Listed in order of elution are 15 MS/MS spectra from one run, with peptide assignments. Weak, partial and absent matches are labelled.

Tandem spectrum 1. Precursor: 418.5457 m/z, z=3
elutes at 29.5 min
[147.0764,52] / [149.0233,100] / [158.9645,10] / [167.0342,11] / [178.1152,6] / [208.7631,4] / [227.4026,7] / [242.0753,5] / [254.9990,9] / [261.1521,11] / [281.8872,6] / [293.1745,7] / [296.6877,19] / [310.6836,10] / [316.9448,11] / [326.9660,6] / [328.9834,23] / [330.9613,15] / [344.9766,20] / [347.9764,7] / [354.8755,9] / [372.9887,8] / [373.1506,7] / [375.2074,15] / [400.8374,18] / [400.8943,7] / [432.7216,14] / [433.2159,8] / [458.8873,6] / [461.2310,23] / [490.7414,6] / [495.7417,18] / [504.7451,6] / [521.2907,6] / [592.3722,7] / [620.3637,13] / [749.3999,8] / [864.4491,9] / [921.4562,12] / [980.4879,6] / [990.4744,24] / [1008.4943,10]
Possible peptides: no reliable match
Precursor neutral mass: 1252.615 Da

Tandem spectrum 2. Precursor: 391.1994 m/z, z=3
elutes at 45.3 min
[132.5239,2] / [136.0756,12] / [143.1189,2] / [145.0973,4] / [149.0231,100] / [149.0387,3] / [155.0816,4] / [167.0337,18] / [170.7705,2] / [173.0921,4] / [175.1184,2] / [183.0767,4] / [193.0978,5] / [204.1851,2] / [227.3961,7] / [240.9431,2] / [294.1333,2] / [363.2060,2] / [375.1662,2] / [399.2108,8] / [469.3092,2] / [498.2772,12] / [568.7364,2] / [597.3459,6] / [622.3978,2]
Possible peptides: unassigned
Precursor neutral mass: 1170.576 Da

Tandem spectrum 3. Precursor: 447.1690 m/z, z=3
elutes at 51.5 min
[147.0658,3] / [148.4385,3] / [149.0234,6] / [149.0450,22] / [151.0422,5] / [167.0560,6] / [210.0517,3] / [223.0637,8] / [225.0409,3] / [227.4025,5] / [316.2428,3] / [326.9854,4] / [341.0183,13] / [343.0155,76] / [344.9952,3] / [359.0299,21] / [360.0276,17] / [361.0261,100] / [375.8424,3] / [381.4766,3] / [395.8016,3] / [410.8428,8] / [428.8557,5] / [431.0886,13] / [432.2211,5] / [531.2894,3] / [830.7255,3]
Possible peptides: unidentified
Precursor neutral mass: 1338.485 Da

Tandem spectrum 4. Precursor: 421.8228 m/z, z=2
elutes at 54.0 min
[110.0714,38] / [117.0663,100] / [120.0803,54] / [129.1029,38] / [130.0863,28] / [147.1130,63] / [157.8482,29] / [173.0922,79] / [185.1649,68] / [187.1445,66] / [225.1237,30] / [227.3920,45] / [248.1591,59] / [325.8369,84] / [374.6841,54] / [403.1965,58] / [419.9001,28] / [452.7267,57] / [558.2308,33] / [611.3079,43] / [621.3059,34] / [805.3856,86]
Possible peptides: no reliable match
Precursor neutral mass: 841.631 Da

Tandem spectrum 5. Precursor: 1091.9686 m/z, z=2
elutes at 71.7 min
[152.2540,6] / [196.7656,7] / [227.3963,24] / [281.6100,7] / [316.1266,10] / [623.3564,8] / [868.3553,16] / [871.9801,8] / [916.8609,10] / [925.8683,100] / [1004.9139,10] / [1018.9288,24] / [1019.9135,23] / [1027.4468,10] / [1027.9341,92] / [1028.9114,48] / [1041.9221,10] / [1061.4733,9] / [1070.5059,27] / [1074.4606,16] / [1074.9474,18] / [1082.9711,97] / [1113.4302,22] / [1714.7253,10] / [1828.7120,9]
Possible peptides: no reliable match
Precursor neutral mass: 2181.923 Da

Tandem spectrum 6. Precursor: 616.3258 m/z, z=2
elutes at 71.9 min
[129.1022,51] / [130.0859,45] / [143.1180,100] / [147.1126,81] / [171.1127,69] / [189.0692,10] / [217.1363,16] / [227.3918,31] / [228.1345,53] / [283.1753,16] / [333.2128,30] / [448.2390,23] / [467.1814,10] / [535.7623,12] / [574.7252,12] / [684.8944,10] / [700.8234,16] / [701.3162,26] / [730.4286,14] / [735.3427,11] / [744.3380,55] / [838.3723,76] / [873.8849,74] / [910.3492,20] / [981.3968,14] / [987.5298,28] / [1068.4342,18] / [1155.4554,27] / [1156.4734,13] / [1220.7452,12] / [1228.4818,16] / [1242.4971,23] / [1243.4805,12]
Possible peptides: unidentified
Precursor neutral mass: 1230.637 Da

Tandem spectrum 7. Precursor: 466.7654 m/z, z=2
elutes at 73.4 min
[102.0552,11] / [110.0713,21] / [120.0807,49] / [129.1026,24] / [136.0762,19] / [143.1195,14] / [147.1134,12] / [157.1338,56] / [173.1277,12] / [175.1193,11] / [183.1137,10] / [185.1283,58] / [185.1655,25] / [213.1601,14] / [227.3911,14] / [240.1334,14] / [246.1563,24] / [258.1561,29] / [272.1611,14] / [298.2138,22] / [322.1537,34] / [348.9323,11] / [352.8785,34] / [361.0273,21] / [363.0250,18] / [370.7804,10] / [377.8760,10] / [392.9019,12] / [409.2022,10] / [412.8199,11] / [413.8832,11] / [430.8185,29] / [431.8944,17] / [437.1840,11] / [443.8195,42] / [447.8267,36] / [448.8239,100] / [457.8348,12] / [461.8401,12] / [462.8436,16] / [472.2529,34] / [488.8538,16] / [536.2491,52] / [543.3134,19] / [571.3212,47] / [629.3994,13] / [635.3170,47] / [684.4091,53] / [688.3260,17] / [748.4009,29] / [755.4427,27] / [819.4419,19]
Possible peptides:
- LALVVDM[Oxidation]R	99%
PTMs: oxidation on M7 | Formula: C40H73N11O12S | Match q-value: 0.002 | Protein: Nucleotide-binding protein SPD_1396 (SPD_1396, Q04JI2) | Protein positions: 58-65 | Organism: Streptococcus pneumoniae | Precursor neutral mass: 931.516 Da | Residues the ladder does not order: none
Peak assignments:
185.1283	b2+
157.1338	a2+
536.2491	y4+
635.3170	y5+
571.3212	y5-CH4SO+
322.1537	y2+
472.2529	y4-CH4SO+
258.1561	y2-CH4SO+
748.4009	y6+
755.4427	y7-CH4SO+
298.2138	b3+
819.4419	y7+
175.1193	y1+
437.1840	y3+

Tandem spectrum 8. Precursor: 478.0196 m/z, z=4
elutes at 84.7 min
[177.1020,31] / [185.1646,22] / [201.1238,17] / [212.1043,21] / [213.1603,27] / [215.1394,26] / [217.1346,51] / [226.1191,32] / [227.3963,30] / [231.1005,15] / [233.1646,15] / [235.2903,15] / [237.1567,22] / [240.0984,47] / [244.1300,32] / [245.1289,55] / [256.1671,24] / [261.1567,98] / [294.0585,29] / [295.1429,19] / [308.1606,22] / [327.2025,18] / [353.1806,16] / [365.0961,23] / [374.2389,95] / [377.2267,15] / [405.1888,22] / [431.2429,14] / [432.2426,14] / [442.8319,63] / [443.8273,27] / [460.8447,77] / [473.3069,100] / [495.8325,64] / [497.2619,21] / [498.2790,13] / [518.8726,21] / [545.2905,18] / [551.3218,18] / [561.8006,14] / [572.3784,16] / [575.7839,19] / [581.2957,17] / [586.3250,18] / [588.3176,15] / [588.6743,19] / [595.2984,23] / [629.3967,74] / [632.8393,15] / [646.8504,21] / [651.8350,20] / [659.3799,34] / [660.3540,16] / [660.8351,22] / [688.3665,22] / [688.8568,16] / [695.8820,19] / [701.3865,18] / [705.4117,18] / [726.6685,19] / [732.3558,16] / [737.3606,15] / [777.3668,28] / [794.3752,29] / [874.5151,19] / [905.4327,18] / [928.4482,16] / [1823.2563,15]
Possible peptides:
- EQLEHTGKPFLGVVLNK	98%
PTMs: none | Formula: C87H141N23O25 | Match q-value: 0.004 | Protein: Tyrosine-protein kinase CpsD (cps2D, Q9ZII6) | Protein positions: 191-207 | Organism: Streptococcus pneumoniae | Precursor neutral mass: 1908.049 Da | Residues the ladder does not order: E1-Q2, L3-E4, H5-L11
Peak assignments:
473.3069	y4+
261.1567	y2+
374.2389	y3+
629.3967	y6+
240.0984	b2-H2O+
244.1300	y2-NH3+
256.1671	internal GVV
660.8351	b12-NH3++
237.1567	y4++
575.7839	b10-NH3++
705.4117	y13++
327.2025	internal VLN
551.3218	y15+++
905.4327	b8-H2O+
572.3784	y5+
353.1806	b3-H2O+
588.3176	b16+++

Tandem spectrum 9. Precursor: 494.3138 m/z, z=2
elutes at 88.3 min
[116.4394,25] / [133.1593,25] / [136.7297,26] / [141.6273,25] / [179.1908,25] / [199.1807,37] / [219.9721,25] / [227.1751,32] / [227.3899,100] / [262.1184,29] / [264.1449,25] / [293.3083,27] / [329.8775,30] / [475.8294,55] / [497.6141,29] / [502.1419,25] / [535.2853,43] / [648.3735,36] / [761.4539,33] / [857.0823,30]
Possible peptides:
- ILLLTATSR	85%
PTMs: none | Formula: C44H82N12O13 | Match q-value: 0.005 | Protein: Cps2E (cps2E, Q9ZII5) | Protein positions: 134-142 | Organism: Streptococcus pneumoniae | Precursor neutral mass: 986.613 Da | Residues the ladder does not order: T5-R9
Peak assignments:
535.2853	y5+
199.1807	a2+
648.3735	y6+
761.4539	y7+
227.1751	b2+

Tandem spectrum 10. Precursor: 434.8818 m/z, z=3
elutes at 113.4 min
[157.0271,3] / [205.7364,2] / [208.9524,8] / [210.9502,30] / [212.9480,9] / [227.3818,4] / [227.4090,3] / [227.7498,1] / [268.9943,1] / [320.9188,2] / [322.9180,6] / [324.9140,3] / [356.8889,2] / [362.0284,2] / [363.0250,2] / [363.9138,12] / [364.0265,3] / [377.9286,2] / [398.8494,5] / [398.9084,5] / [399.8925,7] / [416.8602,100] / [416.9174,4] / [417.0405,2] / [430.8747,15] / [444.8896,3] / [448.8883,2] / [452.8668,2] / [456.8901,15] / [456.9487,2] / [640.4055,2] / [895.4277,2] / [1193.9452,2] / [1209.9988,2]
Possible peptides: none found
Precursor neutral mass: 1301.624 Da

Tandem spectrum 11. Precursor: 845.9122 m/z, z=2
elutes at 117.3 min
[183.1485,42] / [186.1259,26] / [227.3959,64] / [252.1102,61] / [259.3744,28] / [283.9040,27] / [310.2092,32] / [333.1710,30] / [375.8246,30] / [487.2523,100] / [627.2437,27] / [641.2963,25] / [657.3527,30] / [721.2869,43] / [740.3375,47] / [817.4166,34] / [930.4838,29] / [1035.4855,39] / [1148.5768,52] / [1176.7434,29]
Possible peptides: unknown
Precursor neutral mass: 1689.810 Da

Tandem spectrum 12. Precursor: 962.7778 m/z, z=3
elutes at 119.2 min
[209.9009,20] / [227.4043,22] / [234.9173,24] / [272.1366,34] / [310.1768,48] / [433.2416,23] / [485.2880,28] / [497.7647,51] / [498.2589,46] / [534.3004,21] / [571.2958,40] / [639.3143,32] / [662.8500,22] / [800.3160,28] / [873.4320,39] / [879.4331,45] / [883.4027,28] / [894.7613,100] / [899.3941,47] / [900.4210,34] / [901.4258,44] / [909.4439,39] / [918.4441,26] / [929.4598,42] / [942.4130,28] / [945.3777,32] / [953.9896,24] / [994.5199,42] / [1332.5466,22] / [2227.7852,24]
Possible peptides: no confident match
Precursor neutral mass: 2885.312 Da

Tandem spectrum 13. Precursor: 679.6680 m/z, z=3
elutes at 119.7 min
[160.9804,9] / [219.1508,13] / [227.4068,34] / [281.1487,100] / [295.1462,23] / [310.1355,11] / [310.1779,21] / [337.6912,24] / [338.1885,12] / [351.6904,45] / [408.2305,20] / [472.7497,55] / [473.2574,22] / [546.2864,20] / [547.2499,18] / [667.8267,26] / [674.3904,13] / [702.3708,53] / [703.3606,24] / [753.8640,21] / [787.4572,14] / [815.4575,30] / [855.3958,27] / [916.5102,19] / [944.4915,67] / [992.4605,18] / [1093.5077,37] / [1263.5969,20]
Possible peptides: no peptide assigned
Precursor neutral mass: 2035.982 Da

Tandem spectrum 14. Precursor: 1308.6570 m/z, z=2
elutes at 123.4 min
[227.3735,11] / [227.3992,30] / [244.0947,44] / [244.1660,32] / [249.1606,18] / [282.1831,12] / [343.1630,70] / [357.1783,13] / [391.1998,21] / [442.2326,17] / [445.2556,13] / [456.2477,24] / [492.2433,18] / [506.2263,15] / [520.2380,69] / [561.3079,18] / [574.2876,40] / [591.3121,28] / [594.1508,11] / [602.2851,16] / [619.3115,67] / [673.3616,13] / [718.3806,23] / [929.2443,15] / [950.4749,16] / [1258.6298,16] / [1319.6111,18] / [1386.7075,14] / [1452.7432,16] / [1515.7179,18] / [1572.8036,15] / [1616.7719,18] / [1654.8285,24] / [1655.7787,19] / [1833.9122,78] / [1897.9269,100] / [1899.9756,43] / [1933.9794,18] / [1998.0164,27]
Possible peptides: unassigned
Precursor neutral mass: 2615.299 Da

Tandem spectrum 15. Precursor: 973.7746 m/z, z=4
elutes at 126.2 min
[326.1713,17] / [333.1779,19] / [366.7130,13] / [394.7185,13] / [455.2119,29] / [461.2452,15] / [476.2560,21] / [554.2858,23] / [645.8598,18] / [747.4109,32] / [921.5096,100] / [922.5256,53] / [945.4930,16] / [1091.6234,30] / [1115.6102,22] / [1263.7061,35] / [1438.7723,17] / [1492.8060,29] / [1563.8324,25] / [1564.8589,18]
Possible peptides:
- TLIENGFVEAIKEAFPEVEVIAGTATAGIPHGAIIADK	60%
Precursor neutral mass: 3891.069 Da
Peak assignments:
921.5096	y9+
1263.7061	y13+
1091.6234	y11+
455.2119	internal PEVE
1492.8060	y16+
1563.8324	y17+
554.2858	b5-NH3+
1115.6102	y23++
333.1779	y3+
326.1713	internal PEV

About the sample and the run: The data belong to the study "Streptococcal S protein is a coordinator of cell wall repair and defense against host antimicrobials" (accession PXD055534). Organism(s): Streptococcus pneumoniae D39. Cells grown in C+Y to OD600 0.2, detergent lysis and sonication, GFP-Trap pull-down; on-bead miST digestion (deoxycholate, chloroacetamide, Trypsin/LysC), SCX desalting; LC-MS/MS on Orbitrap Exploris 480. Conditions of this sample: strain: D39; material: cell lysate; medium: C+Y medium; time: exponential phase (OD600 0.2); extract: GFP-Trap pull-down. Proteolysis was carried out with trypsin. Spectrometer: Orbitrap Exploris 480.